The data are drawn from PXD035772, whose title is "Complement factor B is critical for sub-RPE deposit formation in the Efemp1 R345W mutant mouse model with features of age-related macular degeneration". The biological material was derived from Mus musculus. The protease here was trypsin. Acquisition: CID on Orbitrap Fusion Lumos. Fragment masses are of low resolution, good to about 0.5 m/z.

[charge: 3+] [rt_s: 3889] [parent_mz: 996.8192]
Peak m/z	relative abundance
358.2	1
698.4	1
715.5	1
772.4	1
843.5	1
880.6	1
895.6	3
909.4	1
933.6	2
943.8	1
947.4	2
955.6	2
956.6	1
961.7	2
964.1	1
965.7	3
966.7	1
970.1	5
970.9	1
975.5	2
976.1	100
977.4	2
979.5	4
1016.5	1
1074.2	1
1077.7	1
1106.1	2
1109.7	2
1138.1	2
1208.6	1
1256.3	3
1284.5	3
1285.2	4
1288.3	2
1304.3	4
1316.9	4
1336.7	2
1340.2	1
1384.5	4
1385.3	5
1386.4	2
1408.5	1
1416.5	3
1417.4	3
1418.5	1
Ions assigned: 979.5 = b_19-H2O^2
ID: (tmt)-QGPSGSSGERGPPGPMGPP(ox)GLAGPP(ox)GESGR
Probability: 25%
Other possibilities: (tmt)-QGPSGSSGERGPP(ox)GPMGPPGLAGPP(ox)GESGR (5%)